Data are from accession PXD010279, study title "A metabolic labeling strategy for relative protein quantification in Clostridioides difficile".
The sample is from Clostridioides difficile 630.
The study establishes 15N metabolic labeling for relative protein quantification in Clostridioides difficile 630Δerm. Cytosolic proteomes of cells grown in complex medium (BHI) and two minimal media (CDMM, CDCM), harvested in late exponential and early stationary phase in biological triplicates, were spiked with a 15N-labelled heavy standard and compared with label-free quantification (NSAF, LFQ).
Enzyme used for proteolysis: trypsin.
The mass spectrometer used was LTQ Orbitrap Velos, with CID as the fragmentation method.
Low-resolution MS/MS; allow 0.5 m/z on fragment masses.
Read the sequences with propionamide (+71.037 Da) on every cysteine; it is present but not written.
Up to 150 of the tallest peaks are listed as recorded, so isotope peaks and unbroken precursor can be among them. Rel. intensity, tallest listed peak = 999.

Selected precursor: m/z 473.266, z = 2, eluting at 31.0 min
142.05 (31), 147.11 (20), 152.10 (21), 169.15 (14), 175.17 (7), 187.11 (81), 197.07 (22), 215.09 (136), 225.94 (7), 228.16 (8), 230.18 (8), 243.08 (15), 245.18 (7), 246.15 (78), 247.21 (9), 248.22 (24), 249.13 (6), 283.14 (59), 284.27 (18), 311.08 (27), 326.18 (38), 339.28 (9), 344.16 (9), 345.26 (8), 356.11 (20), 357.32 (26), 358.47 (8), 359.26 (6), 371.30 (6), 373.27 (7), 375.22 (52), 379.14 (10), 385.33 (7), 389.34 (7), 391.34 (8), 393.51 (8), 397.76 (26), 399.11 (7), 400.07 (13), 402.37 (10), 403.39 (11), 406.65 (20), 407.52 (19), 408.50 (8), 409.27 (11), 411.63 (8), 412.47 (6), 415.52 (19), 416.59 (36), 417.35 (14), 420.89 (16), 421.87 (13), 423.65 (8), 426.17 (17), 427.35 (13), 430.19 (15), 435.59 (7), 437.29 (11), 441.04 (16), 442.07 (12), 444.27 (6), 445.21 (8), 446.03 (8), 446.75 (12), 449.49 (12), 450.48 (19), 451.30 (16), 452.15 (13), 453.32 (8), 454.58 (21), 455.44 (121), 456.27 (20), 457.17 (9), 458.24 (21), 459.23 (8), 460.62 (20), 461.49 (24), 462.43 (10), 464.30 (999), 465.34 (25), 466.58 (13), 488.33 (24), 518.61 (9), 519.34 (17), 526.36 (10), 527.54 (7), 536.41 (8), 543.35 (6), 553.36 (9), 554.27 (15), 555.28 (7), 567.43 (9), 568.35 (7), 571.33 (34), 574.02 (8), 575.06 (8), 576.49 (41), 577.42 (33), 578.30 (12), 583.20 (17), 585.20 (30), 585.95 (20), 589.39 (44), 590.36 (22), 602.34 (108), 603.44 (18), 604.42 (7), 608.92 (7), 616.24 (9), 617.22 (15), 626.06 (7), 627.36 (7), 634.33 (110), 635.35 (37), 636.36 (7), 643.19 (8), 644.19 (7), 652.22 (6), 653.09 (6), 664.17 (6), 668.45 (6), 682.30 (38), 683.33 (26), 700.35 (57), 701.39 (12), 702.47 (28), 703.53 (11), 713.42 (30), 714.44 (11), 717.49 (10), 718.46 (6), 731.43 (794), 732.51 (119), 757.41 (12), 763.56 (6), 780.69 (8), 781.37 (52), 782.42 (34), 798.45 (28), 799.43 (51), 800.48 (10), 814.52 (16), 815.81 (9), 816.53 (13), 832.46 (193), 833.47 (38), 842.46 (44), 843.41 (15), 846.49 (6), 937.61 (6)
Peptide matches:
1. LTENIEVK	firm, 99%
Modifications: none
Formula: C41H72N10O15
Bond coverage: 7 of 7
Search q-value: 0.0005
Residues whose order the peaks leave open: none
What each peak is:
- p-H2O^2, 464.30
- y6, 731.43
- y7, 832.46
- b2, 215.09
- y6 13C, 732.51
- y5, 602.34
- a2, 187.11
- y2, 246.15
- b6, 700.35
- b7-H2O, 781.37
- y3, 375.22
- b7, 799.43
- b3-H2O, 326.18
- y7 13C, 833.47
- b6-H2O, 682.30
- b5, 571.33
- y6-H2O, 713.42
- y4, 488.33
- b2-H2O, 197.07
- b4, 458.24
- y1, 147.11
- y5 13C, 603.44
- b6 13C, 701.39
- y6-H2O 13C, 714.44
- b7 13C, 800.48
- b4 13C, 459.23